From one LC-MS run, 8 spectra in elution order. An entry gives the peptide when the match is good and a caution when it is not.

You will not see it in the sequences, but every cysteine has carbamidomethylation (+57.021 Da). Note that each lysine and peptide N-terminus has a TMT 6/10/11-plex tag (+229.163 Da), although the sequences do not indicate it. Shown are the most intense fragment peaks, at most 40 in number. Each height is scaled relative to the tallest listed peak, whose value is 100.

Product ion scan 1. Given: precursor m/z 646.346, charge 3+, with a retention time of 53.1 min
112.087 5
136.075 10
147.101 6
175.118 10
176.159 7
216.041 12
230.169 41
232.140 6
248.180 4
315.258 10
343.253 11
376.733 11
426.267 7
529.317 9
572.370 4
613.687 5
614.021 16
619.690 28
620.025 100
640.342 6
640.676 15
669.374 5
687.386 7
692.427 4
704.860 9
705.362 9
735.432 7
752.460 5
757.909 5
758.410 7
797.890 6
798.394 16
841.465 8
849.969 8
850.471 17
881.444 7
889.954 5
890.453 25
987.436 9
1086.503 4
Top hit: IGEGTY[Phospho]GVVYKGR
Probability correct: 99%
Competing matches: nothing close
From protein: Cyclin-dependent kinase 1 (CDK1, P06493) | Protein positions: 10-22 | Species: Homo sapiens | Order not fixed by the main ion series: G2-E3, G4-T5, Y6-G7, Y10-K11
Peak assignments: 175.118 [y1 +R]; 232.140 [y2 +G]; 752.460 [y4 +YK]; 376.733 [y4 2+]; 426.267 [y5 2+ +V]; 704.860 [y10 2+]; 797.890 [y12 2+ +GE]; 343.253 [b1 +I]; 529.317 [b3 +GE]; 687.386 [b5 +GT]; 987.436 [b7 +Y[Phospho]G]; 1086.503 [b8 +V]; 572.370 [y3-NH3]; 735.432 [y4-NH3]; 669.374 [b5-H2O]; 315.258 [a1]; 613.687 [precursor-H3PO4 3+]; 640.342 [precursor-H2O 3+]; 640.676 [precursor-NH3 3+]; 112.087 [R-NH3 immonium]; 136.075 [Y immonium]; 216.041 [Y(ph) immonium]; 230.169 [cleaved tag]; 705.362 [y10 2+ 13C]

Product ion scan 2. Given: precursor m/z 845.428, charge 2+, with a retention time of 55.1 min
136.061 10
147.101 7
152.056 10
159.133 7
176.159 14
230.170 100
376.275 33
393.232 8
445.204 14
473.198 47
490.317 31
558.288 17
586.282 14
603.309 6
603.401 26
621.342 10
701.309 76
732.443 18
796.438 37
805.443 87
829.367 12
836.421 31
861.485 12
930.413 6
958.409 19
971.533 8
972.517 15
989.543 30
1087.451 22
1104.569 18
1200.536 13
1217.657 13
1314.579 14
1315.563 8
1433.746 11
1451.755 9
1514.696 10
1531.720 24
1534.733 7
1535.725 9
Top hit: Y[Phospho]IDQEELNK
Probability correct: 99%
Competing matches: nothing close
Order not fixed by the main ion series: none
Peak assignments: 376.275 [y1 +K]; 490.317 [y2 +N]; 603.401 [y3 +L]; 732.443 [y4 +E]; 861.485 [y5 +E]; 989.543 [y6 +Q]; 1104.569 [y7 +D]; 1217.657 [y8 +I]; 473.198 [b1 +Y[Phospho]]; 586.282 [b2 +I]; 701.309 [b3 +D]; 829.367 [b4 +Q]; 958.409 [b5 +E]; 1087.451 [b6 +E]; 1200.536 [b7 +L]; 1314.579 [b8 +N]; 971.533 [y6-H2O]; 972.517 [y6-NH3]; 445.204 [a1]; 558.288 [a2]; 930.413 [a5]; 796.438 [precursor-H3PO4 2+]; 836.421 [precursor-H2O 2+]; 230.170 [cleaved tag]

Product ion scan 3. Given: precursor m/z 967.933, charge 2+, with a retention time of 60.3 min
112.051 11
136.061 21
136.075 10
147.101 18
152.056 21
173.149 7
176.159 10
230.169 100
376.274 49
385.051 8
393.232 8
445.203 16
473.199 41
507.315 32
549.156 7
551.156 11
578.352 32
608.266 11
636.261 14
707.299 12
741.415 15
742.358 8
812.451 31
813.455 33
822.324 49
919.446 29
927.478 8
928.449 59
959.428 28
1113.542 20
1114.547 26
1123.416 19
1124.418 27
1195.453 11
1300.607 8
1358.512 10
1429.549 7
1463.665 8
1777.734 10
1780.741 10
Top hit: YY[Phospho]ADGEDAYAMK
Probability correct: 85%
Competing matches: Y[Phospho]YADGEDAYAMK (15%)
These differ only in where the modification sits.
Order not fixed by the main ion series: G5-E6
Peak assignments (best match): 376.274 [y1 +K]; 507.315 [y2 +M]; 578.352 [y3 +A]; 741.415 [y4 +Y]; 812.451 [y5 +A]; 927.478 [y6 +D]; 1113.542 [y8 +GE]; 393.232 [b1 +Y]; 636.261 [b2 +Y[Phospho]]; 707.299 [b3 +A]; 822.324 [b4 +D]; 1123.416 [b7 +GED]; 608.266 [a2]; 959.428 [precursor-NH3 2+]; 136.075 [Y immonium]; 230.169 [cleaved tag]; 813.455 [y5 13C]; 1114.547 [y8 13C]; 1124.418 [b7 13C]

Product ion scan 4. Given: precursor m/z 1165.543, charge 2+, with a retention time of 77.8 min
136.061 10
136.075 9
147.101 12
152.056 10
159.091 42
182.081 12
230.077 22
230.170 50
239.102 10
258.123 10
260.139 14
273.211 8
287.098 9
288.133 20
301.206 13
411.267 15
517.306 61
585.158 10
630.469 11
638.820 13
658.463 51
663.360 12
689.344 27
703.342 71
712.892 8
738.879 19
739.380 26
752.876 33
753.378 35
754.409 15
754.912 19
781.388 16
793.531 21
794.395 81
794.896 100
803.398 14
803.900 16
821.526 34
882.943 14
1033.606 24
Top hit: AKYPDY[Phospho]EVTWANDGY
Probability correct: 80%
Competing matches: AKYPDYEVT[Phospho]WANDGY (15%)
These differ only in where the modification sits.
From protein: 14 kDa phosphohistidine phosphatase (PHPT1, Q9NRX4) | Protein positions: 111-125 | Species: Homo sapiens
Peak assignments (best match): 182.081 [y1 +Y]; 239.102 [y2 +G]; 301.206 [b1 +A]; 658.463 [b2 +K]; 821.526 [b3 +Y]; 1033.606 [b5 +PD]; 703.342 [b7 2+ +Y[Phospho]E]; 752.876 [b8 2+ +V]; 803.398 [b9 2+ +T]; 794.395 [b9-H2O 2+]; 273.211 [a1]; 630.469 [a2]; 793.531 [a3]; 230.077 [internal-ND]; 258.123 [internal-WA]; 260.139 [internal-TW-CO]; 287.098 [internal-NDG]; 288.133 [internal-TW]; 585.158 [internal-PDY[Phospho]E]; 136.075 [Y immonium]; 159.091 [W immonium]; 230.170 [cleaved tag]; 753.378 [b8 2+ 13C]; 794.896 [b9-H2O 2+ 13C]; 803.900 [b9 2+ 13C]

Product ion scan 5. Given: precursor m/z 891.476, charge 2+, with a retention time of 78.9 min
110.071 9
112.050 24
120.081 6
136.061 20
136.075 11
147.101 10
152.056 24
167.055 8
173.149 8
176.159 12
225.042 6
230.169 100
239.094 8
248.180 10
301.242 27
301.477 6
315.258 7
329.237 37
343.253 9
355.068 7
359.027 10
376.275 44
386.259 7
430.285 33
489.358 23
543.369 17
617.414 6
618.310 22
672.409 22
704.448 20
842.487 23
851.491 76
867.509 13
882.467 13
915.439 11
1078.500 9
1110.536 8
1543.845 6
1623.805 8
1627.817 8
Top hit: VTIEY[Phospho]YSQLK
Probability correct: 99%
Competing matches: nothing close
From protein: 4-trimethylaminobutyraldehyde dehydrogenase (ALDH9A1, P49189) | Protein positions: 472-481 | Species: Homo sapiens | Order not fixed by the main ion series: none
Peak assignments: 376.275 [y1 +K]; 489.358 [y2 +L]; 617.414 [y3 +Q]; 704.448 [y4 +S]; 867.509 [y5 +Y]; 1110.536 [y6 +Y[Phospho]]; 329.237 [b1 +V]; 430.285 [b2 +T]; 543.369 [b3 +I]; 672.409 [b4 +E]; 915.439 [b5 +Y[Phospho]]; 1078.500 [b6 +Y]; 301.242 [a1]; 842.487 [precursor-H3PO4 2+]; 882.467 [precursor-H2O 2+]; 136.075 [Y immonium]; 230.169 [cleaved tag]

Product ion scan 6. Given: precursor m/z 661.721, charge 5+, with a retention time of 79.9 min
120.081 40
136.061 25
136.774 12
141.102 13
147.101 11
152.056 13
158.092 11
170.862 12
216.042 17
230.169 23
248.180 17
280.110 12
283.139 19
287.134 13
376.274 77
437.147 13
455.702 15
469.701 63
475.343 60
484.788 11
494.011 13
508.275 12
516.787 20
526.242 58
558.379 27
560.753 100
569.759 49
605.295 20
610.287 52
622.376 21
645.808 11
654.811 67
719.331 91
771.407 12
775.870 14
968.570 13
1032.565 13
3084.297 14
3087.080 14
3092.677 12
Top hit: AY[Phospho]HEQLSVAEITNACFEPANQM[Oxidation]VK
Probability correct: 90%
Competing matches: nothing close
Order not fixed by the main ion series: A1-Q5, V8-A9, T12-E17, P18-Q21
Peak assignments: 376.274 [y1 +K]; 475.343 [y2 +V]; 622.376 [y3 +M[Oxidation]]; 1032.565 [y7]; 516.787 [y7 2+]; 469.701 [b5 2+]; 526.242 [b6 2+ +L]; 569.759 [b7 2+ +S]; 654.811 [b9 2+ +VA]; 719.331 [b10 2+ +E]; 775.870 [b11 2+ +I]; 558.379 [y3-CH4SO]; 968.570 [y7-CH4SO]; 484.788 [y7-CH4SO 2+]; 508.275 [y7-NH3 2+]; 560.753 [b7-H2O 2+]; 610.287 [b8-H2O 2+]; 645.808 [b9-H2O 2+]; 283.139 [internal-PAN]; 287.134 [internal-TNA]; 437.147 [internal-CFE]; 120.081 [F immonium]; 216.042 [Y(ph) immonium]; 230.169 [cleaved tag]

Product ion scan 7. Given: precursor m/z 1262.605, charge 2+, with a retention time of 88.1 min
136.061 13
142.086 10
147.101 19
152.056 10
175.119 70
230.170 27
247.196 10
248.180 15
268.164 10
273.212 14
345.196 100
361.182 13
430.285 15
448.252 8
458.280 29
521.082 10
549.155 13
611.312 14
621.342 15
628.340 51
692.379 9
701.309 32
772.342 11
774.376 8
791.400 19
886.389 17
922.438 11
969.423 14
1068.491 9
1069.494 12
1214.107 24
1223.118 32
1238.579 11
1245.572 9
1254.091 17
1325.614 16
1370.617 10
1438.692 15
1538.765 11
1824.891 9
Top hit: DLY[Phospho]ANTVLSGGTTMYPGIADR
Probability correct: 99%
Competing matches: nothing close
Order not fixed by the main ion series: T6-V7, G10-T13, P16-I18, A19-D20
Peak assignments: 175.119 [y1 +R]; 361.182 [y3 +AD]; 628.340 [y6 +PGI]; 791.400 [y7 +Y]; 922.438 [y8 +M]; 1238.579 [y12]; 1325.614 [y13 +S]; 1438.692 [y14 +L]; 345.196 [b1 +D]; 458.280 [b2 +L]; 701.309 [b3 +Y[Phospho]]; 772.342 [b4 +A]; 886.389 [b5 +N]; 611.312 [y6-NH3]; 774.376 [y7-NH3]; 969.423 [b6-H2O]; 1068.491 [b7-H2O]; 430.285 [a2]; 1254.091 [precursor-NH3 2+]; 268.164 [internal-PGI]; 230.170 [cleaved tag]; 1069.494 [b7-H2O 13C]

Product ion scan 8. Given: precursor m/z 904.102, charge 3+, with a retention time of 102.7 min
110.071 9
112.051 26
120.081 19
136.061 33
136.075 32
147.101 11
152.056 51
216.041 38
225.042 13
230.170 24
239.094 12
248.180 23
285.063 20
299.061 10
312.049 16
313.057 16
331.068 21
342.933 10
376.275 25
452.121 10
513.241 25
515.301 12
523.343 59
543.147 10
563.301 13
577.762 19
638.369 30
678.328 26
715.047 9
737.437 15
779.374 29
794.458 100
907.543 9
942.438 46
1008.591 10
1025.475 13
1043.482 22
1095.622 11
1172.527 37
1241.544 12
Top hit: FADDTYTESY[Phospho]ISTIGVDFK
Probability correct: 90%
Competing matches: FADDTYTES[Phospho]YISTIGVDFK (5%)
These differ only in where the modification sits.
Order not fixed by the main ion series: F1-D3, S9-I11
Peak assignments (best match): 376.275 [y1 +K]; 523.343 [y2 +F]; 638.369 [y3 +D]; 737.437 [y4 +V]; 794.458 [y5 +G]; 907.543 [y6 +I]; 1008.591 [y7 +T]; 1095.622 [y8 +S]; 563.301 [b3 +FAD]; 678.328 [b4 +D]; 779.374 [b5 +T]; 942.438 [b6 +Y]; 1043.482 [b7 +T]; 1172.527 [b8 +E]; 1025.475 [b7-H2O]; 1241.544 [b9-H2O]; 313.057 [internal-SY[Phospho]-H2O]; 331.068 [internal-SY[Phospho]]; 120.081 [F immonium]; 136.075 [Y immonium]; 216.041 [Y(ph) immonium]; 230.170 [cleaved tag]

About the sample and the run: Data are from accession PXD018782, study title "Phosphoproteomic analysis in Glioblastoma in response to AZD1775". The sample comes from Homo sapiens. The study characterises how the WEE1 inhibitor AZD1775 changes tyrosine and motif-specific serine/threonine phosphorylation in glioblastoma patient-derived xenograft lines. Tumour tissue samples were TMT-labelled and multiplexed, then phosphopeptides were enriched and measured by LC-MS/MS, so each run holds several treatment conditions. Sample conditions: strain: patient-derived xenograft line GBM12; material: glioblastoma xenograft tumour tissue; health: glioblastoma; method: TMT5plex labelling. The protease used was trypsin. For these spectra the fragmentation method was HCD.